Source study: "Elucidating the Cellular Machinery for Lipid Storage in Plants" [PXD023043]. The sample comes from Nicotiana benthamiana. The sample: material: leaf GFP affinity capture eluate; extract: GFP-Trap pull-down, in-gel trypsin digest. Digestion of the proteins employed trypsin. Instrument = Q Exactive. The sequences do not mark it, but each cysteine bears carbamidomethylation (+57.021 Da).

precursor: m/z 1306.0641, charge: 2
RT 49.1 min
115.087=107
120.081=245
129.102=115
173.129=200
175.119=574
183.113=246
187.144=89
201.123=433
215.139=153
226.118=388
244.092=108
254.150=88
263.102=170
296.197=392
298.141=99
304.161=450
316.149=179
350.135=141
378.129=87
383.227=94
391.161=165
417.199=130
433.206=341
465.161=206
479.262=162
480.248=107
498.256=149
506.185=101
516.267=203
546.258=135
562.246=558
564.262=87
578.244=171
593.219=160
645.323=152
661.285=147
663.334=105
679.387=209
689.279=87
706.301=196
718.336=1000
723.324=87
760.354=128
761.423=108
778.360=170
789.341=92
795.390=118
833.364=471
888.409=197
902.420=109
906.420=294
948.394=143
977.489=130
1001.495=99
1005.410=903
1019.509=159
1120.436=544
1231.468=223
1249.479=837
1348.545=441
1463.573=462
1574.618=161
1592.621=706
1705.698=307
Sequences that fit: {"VTLSDFDQIEDVEDGDDGVEEER": "99%"}
PTMs: none
Molecular formula: C107H163N27O49
Calculated monoisotopic mass: 2610.1093 Da
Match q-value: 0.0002
Protein: 29 kDa ribonucleoprotein A, chloroplastic (Q08935)
Peaks accounted for: {"imm. F": 120.081, "a2": 173.129, "y1": 175.119, "b2-H2O": 183.113, "internal-TL-CO": 187.144, "b2": 201.123, "internal-TL": 215.139, "internal-DQ": 244.092, "internal-DF": 263.102, "b3-H2O": 296.197, "internal-LSD-H2O": 298.141, "y2": 304.161, "internal-LSD": 316.149, "internal-SDF": 350.135, "internal-DFD": 378.129, "b4-H2O": 383.227, "internal-FDQ": 391.161, "internal-TLSD": 417.199, "y3": 433.206, "internal-SDFD": 465.161, "b5-H2O": 498.256, "internal-DFDQ": 506.185, "b5": 516.267, "y4": 562.246, "b6-H2O": 645.323, "b6": 663.334, "y6": 718.336, "b7-H2O": 760.354, "b7": 778.360, "y7": 833.364, "b8-H2O": 888.409, "b8": 906.420, "y8": 948.394, "b9-H2O": 1001.495, "y9": 1005.410, "b9": 1019.509, "y10": 1120.436, "y11-H2O": 1231.468, "y11": 1249.479, "y12": 1348.545, "y13": 1463.573, "y14-H2O": 1574.618, "y14": 1592.621, "y15": 1705.698}